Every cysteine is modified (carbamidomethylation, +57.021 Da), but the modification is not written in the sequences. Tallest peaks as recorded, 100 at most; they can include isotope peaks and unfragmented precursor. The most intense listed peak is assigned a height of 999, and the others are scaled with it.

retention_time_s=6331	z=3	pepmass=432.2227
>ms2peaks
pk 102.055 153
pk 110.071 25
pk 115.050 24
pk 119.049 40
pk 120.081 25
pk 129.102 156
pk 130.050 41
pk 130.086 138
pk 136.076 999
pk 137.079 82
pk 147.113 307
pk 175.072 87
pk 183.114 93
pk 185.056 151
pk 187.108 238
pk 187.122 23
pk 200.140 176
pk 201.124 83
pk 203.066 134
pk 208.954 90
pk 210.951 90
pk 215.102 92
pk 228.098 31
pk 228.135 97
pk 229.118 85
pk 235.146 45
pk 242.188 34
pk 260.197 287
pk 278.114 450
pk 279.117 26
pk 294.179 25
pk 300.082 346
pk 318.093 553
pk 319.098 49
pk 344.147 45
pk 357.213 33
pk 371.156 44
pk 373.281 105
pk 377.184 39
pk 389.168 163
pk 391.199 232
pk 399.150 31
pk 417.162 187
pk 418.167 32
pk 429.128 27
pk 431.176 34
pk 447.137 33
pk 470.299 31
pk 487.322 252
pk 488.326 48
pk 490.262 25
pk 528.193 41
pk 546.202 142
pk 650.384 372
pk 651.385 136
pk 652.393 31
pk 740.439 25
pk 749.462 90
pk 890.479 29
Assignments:
m/z 136.076: imm(Y)
m/z 318.093: b3
m/z 278.114: int. YN
m/z 650.384: y5
m/z 300.082: b3-18
m/z 147.113: y1
m/z 260.197: y2
m/z 487.322: y4
m/z 187.108: int. DV-28
m/z 391.199: int. YNI
m/z 417.162: b4
m/z 200.140: int. NI-28
m/z 389.168: a4
m/z 129.102: y1-18
m/z 102.055: imm(E)
m/z 185.056: b2-18
m/z 546.202: b5
m/z 130.086: y1-17
m/z 651.385: y5 M+1
m/z 203.066: b2
m/z 373.281: y3
m/z 228.135: int. NI
m/z 215.102: int. DV
m/z 749.462: y6
m/z 175.072: a2
m/z 229.118: int. VE
m/z 201.124: int. VE-28
m/z 137.079: imm(Y) M+1
m/z 319.098: b3 M+1
m/z 488.326: y4 M+1
m/z 344.147: int. DVE
m/z 528.193: b5-18
m/z 377.184: int. VYN
m/z 242.188: y2-18
m/z 431.176: int. SDVE
m/z 418.167: b4 M+1
m/z 470.299: y4-17
m/z 399.150: b4-18
m/z 652.393: y5 M+2
m/z 279.117: int. YN M+1
Peptide matches:
- DSDVEVYNIIK | high, 99%
Monoisotopic mass: 1293.6452 Da | Mass error: +0.8 ppm | Matched intensity: 90% | Cleavages seen: 9 of 10 | Source protein: Serine hydroxymethyltransferase, cytosolic (SHMT1, P34896) | Position in protein: 28-38 | Organism: Homo sapiens | Order not fixed by the main ion series: D1-S2

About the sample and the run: The sample derives from Homo sapiens. Digestion enzyme: trypsin. Peptide fragmentation: HCD.